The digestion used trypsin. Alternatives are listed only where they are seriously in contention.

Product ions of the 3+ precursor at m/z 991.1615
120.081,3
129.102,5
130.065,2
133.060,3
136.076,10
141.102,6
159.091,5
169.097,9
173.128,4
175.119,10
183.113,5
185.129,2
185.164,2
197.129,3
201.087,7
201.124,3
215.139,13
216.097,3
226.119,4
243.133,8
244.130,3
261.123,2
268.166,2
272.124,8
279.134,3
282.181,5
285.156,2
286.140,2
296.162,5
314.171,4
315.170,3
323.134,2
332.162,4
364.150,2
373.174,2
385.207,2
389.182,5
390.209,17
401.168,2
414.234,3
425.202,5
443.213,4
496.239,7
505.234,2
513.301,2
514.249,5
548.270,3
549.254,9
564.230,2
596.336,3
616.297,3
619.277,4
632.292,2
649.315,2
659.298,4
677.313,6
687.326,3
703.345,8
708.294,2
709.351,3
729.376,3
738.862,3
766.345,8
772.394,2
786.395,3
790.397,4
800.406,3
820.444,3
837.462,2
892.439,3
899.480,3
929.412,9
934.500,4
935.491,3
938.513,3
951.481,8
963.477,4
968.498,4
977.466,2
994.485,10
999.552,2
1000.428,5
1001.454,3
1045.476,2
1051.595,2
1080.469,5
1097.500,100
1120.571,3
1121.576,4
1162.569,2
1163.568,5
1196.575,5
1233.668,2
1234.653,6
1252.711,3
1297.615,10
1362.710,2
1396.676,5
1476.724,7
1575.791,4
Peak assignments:
  120.081 immonium F
  136.076 immonium Y
  141.102 int PA-CO
  169.097 int PA
  173.128 int VT-CO
  175.119 y1
  183.113 int VT-H2O
  185.129 int IA
  197.129 int VP
  201.087 int AE
  201.124 int VT
  215.139 a2
  216.097 int SQ
  243.133 b2
  244.130 int KD
  268.166 int VPA
  272.124 int AEA
  286.140 int DAV
  296.162 b3-H2O
  314.171 b3
  332.162 int PAY
  364.150 int EAY
  373.174 int GSEV
  385.207 int IAEA
  390.209 y3
  414.234 int VKDA
  425.202 b4-H2O
  443.213 b4
  496.239 b5-H2O
  505.234 y4
  514.249 b5
  549.254 y9^2
  619.277 y5
  649.315 y11^2
  659.298 b6-H2O
  677.313 b6
  703.345 b13^2
  708.294 int PAYFND
  738.862 b14^2
  766.345 y6
  772.394 b7-H2O
  790.397 b7
  929.412 y7
  1045.476 b10-H2O
  1080.469 y9-NH3
  1097.500 y9
  1162.569 b11
  1196.575 y10
  1297.615 y11
  1396.676 y12
  1476.724 b14
  1575.791 b15
Assignment: EIAEAYLGSEVKDAVVTVPAYFNDSQR (0.99)
Mods: none
Molecular formula: C132H203N33O45
Calculated mass: 2970.4611 Da
Precursor mass error: +0.5 ppm
Intensity explained: 69%